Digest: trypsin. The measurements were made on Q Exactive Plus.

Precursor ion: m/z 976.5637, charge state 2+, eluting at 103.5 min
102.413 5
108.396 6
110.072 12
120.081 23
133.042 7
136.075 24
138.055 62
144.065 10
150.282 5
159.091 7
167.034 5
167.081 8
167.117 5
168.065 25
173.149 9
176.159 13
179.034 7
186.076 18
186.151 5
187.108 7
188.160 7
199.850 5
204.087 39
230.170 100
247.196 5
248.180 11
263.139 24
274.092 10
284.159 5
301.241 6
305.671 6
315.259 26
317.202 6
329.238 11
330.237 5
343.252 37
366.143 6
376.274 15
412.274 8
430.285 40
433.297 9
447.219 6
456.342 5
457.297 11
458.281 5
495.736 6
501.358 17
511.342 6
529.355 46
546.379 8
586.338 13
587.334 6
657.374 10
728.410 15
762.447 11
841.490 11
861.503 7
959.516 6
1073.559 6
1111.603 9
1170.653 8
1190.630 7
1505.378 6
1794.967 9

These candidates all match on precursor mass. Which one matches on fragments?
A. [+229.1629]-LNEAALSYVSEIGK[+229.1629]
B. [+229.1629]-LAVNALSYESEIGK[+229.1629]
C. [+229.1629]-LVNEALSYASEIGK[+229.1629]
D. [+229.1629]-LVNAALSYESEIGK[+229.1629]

A

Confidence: high, 99%
Peak annotations:
  376.274 y(1)
  433.297 y(2)
  546.379 y(3)
  762.447 y(5)
  1111.603 y(8)
  343.252 b(1)
  457.297 b(2)
  586.338 b(3)
  657.374 b(4)
  728.410 b(5)
  841.490 b(6)
  529.355 y(3)-17
  315.259 a(1)
  136.075 Y immonium
  230.170 tag ion